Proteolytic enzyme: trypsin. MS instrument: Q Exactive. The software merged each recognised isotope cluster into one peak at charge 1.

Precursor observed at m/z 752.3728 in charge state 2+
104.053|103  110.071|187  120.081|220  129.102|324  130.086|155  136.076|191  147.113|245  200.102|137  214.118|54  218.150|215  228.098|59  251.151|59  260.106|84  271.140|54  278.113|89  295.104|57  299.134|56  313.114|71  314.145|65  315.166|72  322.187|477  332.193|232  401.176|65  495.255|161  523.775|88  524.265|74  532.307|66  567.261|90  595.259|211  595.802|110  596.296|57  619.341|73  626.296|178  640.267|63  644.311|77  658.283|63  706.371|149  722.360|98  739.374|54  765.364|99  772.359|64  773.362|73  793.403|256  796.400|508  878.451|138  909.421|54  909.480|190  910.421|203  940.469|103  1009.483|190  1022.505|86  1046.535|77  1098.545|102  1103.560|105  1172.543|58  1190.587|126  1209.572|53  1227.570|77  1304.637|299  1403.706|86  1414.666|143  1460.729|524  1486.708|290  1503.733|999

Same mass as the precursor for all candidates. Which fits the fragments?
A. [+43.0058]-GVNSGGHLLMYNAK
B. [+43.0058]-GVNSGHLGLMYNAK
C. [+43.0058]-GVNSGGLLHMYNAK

B. Matched b and y fragment ions: 20 for A, 23 for B and 18 for C.

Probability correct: 85%
Annotated peaks:
147.113: y1
218.150: y2
332.193: y3
495.255: y4
626.296: y5
739.374: y6
796.400: y7
909.480: y8
1046.535: y9
523.775: y9++
1103.560: y10
1190.587: y11
595.802: y11++
1304.637: y12
1403.706: y13
200.102: b2
314.145: b3
401.176: b4
595.259: b6
765.364: b8
878.451: b9
1009.483: b10
1172.543: b11
129.102: y1-H2O
130.086: y1-NH3
315.166: y3-NH3
722.360: y6-NH3
644.311: y12-NH3++
567.261: a6
1503.733: prec
214.118: int. VN
251.151: int. HL
278.113: int. YN
104.053: imm(M)
110.071: imm(H)
136.076: imm(Y)